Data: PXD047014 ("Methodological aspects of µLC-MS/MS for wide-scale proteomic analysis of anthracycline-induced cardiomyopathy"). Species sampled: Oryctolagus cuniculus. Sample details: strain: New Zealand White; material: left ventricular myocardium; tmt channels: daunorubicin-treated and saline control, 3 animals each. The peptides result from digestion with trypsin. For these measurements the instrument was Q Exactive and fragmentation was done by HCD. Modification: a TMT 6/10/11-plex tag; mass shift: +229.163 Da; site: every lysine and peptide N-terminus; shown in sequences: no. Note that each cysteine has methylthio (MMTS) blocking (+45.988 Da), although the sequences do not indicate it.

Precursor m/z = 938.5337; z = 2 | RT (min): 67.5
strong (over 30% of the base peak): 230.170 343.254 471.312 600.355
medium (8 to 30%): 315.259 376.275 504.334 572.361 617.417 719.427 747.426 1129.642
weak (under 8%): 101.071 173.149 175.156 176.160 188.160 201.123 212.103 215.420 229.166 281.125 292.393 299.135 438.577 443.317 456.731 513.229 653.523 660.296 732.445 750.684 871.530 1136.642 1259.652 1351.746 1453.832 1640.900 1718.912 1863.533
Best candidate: LQEFPGGSVDLQK [very high, 99%]
Modifications: only the fixed ones; Theoretical neutral mass: 1875.0508 Da; Error: +1.1 ppm; Matched intensity: 84%; Bonds covered: 8 of 12; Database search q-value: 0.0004; Source protein: Ethylmalonyl-CoA decarboxylase (ECHDC1, A0A5F9CKD8); Position in protein: 46-58; Organism: Oryctolagus cuniculus; Measured neutral mass: 1875.053 Da
Annotated peaks: 101.07 immonium Q, 212.10 int(PGG), 230.17 tag ion, 299.14 int(PGGS), 315.26 a1, 343.25 b1, 376.28 y1, 443.32 a2, 471.31 b2, 504.33 y2, 513.23 int(PGGSVD), 572.36 a3, 600.36 b3, 617.42 y3, 719.43 a4, 732.45 y4, 747.43 b4, 1129.64 y9, 1259.65 b10